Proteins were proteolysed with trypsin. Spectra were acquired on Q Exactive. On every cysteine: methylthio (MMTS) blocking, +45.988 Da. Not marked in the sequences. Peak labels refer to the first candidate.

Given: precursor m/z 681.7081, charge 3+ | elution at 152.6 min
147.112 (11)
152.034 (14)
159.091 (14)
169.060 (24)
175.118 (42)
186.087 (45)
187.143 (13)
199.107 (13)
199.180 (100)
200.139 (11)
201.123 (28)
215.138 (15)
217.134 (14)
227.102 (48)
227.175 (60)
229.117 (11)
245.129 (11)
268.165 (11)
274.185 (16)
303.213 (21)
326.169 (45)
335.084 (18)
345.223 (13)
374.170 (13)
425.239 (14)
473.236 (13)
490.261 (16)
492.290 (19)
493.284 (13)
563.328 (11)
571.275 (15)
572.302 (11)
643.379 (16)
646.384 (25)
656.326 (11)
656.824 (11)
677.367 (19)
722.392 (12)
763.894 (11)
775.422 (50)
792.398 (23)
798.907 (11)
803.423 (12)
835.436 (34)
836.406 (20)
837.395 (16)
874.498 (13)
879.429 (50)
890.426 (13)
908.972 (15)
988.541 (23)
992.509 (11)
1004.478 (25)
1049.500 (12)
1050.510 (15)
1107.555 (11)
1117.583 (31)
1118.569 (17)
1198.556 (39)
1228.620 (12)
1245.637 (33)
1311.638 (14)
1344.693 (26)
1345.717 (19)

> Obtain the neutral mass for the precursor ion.
2042.102 Da [(m/z − 1.00728) × 3].

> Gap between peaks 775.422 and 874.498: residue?
The interval measures 99.076 and matches valine (V), residue mass 99.068.

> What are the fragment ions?
175.118 is y1, 199.180 is a2, 227.175 is b2, 303.213 is y2, 326.169 is internal-PEV, 374.170 is internal-FPE, 425.239 is internal-PEVV, 473.236 is internal-FPEV, 646.384 is y5, 722.392 is y12^2, 775.422 is y6, 835.436 is y14^2, 874.498 is y7, 908.972 is y15^2, 988.541 is y8, 1117.583 is y9, 1228.620 is y10-NH3, 1245.637 is y10, 1344.693 is y11

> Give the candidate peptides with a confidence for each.
LIFPEVVQENVETLEKR, probability 0.99

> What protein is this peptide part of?
Ubiquitin-conjugating enzyme E2 6 (UBC6, P33296), residues 152 to 168.

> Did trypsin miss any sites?
1 left uncut: after K16.

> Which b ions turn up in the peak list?
b2.